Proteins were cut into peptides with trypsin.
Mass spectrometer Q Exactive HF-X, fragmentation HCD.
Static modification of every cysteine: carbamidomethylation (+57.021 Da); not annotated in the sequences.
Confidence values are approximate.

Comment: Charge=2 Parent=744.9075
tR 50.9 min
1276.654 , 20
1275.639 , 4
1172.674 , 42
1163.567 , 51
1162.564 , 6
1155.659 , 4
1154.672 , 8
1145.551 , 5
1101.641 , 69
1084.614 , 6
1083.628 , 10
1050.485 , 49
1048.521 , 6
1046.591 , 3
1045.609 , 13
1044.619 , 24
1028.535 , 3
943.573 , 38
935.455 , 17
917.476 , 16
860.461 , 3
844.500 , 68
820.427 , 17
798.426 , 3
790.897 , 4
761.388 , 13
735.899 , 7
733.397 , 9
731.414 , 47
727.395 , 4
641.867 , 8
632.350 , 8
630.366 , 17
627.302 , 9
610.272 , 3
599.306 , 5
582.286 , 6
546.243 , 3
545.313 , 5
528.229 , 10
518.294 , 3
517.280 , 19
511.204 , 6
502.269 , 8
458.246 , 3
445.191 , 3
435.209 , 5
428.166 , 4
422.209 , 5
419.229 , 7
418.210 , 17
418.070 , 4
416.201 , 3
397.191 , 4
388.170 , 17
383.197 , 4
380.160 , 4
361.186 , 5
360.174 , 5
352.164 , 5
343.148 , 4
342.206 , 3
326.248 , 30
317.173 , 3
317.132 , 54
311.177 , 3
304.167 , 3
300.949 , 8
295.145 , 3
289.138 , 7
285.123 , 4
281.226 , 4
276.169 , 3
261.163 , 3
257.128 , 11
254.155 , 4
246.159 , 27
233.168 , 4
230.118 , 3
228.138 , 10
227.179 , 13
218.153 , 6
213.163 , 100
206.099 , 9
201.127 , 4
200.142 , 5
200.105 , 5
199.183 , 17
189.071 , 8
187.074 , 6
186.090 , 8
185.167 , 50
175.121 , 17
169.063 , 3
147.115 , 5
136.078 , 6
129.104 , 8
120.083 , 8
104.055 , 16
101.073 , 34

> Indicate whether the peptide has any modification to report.
Negative.

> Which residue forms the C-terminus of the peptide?
It is arginine (R).

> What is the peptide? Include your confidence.
MGQAGTVLTLVNER
Confidence in the match: 99%

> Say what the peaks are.
101.073,immonium Q
104.055,immonium M
175.121,y1
186.090,internal GQ
189.071,b2
200.105,internal QA
201.127,internal TV
230.118,internal AGT
257.128,internal GQA
289.138,a3
304.167,y2
317.132,b3
360.174,a4
388.170,b4
418.210,y3
428.166,b5-NH3
445.191,b5
517.280,y4
528.229,b6-H2O
546.243,b6
627.302,b7-H2O
630.366,y5
641.867,y12-H2O++
731.414,y6
735.899,parent-H2O++
844.500,y7
943.573,y8
1044.619,y9
1083.628,y10-H2O
1084.614,y10-NH3
1101.641,y10
1154.672,y11-H2O
1155.659,y11-NH3
1172.674,y11
Probably mixed in: IVINMGVGDAVSNAK, charge 2, m/z 744.41; its peaks: y1 147.115, b2 213.163, y2 218.153, b3 326.248, y4 419.229, y8 761.388, y9 860.461, y10 917.476, y11 1048.521, y12 1162.564